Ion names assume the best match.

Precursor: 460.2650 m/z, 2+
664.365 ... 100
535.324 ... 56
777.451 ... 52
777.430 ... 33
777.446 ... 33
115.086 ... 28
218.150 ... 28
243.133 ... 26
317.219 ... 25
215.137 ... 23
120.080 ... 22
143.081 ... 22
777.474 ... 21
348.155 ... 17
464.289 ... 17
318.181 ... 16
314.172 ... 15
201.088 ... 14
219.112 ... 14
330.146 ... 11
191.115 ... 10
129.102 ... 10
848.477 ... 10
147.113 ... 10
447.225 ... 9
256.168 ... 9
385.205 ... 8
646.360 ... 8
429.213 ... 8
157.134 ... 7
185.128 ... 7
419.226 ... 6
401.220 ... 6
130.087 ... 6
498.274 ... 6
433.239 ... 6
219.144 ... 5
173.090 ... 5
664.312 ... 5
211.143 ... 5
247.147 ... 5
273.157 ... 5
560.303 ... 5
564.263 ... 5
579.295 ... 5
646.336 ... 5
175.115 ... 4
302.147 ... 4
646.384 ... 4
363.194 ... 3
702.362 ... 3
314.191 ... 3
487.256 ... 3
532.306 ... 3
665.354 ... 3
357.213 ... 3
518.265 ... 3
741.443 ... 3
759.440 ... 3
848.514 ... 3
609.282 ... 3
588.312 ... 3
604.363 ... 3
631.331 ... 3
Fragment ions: a2 at 115.086, imm. F at 120.080, y1-H2O at 129.102, y1-NH3 at 130.087, b2 at 143.081, y1 at 147.113, int. AL-CO at 157.134, int. AL at 185.128, int. EA at 201.088, int. LE-CO at 215.137, y2 at 218.150, int. AF at 219.112, int. LE at 243.133, b3 at 256.168, int. ALE at 314.172, y3 at 317.219, int. AFV at 318.181, int. EAF-H2O at 330.146, int. EAF at 348.155, a4 at 357.213, b4 at 385.205, int. EAFV at 447.225, y4 at 464.289, y5 at 535.324, y6-H2O at 646.360, y6 at 664.365, y7-H2O at 759.440, y7 at 777.451, y8 at 848.477
Possible peptides:
1) AALEAFVAK (99%)
PTMs: none
Elemental formula: C43H70N10O12
Calculated mass: 918.5175 Da
Precursor error: -2.2 ppm
Share of listed intensity explained: 72%
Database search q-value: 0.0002
Residues the ladder does not order: none

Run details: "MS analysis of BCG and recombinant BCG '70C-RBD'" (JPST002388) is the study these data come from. Sample details: organism: Mycobacterium bovis BCG; medium: Sauton medium; extract: SDS-PAGE gel band, in-gel trypsin digest. Proteolytic enzyme: trypsin. Acquired on TripleTOF 5600.